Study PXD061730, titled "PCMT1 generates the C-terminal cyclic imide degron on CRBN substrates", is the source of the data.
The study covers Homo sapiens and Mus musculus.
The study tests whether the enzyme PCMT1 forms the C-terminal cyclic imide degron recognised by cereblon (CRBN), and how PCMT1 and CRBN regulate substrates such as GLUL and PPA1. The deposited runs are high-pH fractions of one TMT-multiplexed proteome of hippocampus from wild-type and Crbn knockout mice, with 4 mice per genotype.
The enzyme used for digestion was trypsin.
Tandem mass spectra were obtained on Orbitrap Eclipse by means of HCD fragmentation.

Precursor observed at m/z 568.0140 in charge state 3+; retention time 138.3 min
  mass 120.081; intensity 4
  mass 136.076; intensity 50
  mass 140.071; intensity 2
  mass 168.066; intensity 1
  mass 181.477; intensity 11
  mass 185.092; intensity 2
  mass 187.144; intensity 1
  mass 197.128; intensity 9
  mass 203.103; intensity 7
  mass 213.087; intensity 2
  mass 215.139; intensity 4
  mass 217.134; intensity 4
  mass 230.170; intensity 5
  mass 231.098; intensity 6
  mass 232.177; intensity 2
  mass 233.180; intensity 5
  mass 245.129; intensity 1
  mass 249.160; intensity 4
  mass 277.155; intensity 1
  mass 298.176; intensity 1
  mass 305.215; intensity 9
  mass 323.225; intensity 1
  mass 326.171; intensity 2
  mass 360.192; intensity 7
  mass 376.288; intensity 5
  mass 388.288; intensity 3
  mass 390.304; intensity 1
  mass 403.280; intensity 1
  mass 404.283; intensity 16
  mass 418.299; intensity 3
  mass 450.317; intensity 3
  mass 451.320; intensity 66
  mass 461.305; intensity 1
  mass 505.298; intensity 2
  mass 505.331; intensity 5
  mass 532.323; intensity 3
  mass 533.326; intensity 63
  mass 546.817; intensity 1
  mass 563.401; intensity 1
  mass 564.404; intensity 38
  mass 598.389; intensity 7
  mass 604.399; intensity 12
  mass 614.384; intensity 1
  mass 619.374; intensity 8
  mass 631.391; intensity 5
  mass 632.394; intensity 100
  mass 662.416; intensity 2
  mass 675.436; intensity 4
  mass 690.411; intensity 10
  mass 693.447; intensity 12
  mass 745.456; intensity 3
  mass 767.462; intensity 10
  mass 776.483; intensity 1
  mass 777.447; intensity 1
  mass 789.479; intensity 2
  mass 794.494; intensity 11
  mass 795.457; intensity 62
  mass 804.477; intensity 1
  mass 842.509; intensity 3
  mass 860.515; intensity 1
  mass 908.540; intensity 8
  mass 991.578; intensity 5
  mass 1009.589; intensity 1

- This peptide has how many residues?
  Length: 9 residues.

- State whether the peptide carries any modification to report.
  Yes. To be listed: a TMTpro tag on the N-terminus and a TMTpro tag on K9.

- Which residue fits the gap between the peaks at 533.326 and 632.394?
  The gap amounts to 99.068; the matching residue is valine (V) at residue mass 99.068.

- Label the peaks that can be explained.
  y1 at 451.320, y2 at 564.404, y3 at 693.447, y4 at 794.494, b1 at 404.283, b2 at 533.326, b3 at 632.394, b4 at 795.457, b5 at 908.540, b6 at 1009.589, y3-H2O at 675.436, y4-H2O at 776.483, b3-H2O at 614.384, b4-H2O at 777.447, b6-H2O at 991.578, a1 at 376.288, a2 at 505.331, a3 at 604.399, a4 at 767.462, internal-LT-CO at 187.144, internal-LT-H2O at 197.128, internal-TE-CO at 203.103, internal-TE-H2O at 213.087, internal-LT at 215.139, internal-TE at 231.098, internal-YL-CO at 249.160, internal-YL at 277.155, immonium Y at 136.076, whole tag at 305.215

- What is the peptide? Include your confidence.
  [TMTpro]-VEVYLTELK[TMTpro] (99%)

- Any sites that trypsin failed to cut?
  Missed cleavages: none.